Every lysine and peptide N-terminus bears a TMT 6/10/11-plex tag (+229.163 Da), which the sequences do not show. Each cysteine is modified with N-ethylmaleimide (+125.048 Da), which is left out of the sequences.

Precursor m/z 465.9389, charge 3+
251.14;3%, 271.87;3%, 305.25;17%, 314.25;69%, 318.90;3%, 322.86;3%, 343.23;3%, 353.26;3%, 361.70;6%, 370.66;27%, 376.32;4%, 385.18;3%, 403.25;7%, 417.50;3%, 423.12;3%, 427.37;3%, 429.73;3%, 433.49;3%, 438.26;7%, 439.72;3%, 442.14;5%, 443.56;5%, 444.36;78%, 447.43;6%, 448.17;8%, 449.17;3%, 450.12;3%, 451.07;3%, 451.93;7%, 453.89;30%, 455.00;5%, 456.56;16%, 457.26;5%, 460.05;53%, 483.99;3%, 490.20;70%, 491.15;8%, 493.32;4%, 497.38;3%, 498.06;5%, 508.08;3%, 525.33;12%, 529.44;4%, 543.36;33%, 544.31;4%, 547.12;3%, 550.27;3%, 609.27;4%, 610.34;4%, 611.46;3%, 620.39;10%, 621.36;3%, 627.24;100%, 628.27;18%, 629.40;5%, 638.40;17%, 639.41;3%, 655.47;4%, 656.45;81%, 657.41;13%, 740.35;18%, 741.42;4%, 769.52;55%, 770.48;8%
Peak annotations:
403.25  y2 +CR
490.20  y3 +S
627.24  y4 +H
314.25  y4(2+)
740.35  y5 +I
370.66  y5(2+)
343.23  b1 +L
543.36  b3 +IS
656.45  b4 +I
769.52  b5 +I
453.89  b6(2+) +H
305.25  y4-H2O(2+)
525.33  b3-H2O
638.40  b4-H2O
460.05  p-H2O(3+)
491.15  y3+i
544.31  b3+i
628.27  y4+i
639.41  b4-H2O+i
657.41  b4+i
741.42  y5+i
770.48  b5+i
Call: LISIIHSCR
ID confidence: confident
Runners-up: none
Elemental formula: C59[13C]4H107N16[15N]O16S
Theoretical neutral mass: 1394.7907 Da
Precursor mass error: +3.0 ppm
Share of listed intensity explained: 72%
Cleavages seen: 6 of 8
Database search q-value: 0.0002
From protein: Extended synaptotagmin-1 (Esyt1, Q3U7R1)
Location: 976-984
Stretches of unproven order: I2-S3, C8-R9

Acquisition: The sample is from Mus musculus. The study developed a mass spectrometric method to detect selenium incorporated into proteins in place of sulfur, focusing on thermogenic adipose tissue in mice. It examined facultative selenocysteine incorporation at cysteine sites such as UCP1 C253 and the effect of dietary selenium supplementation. Proteins were subjected to digestion with trypsin. Acquisition: CID on LTQ Orbitrap Velos. Fragment masses are of low resolution, good to about 0.5 m/z.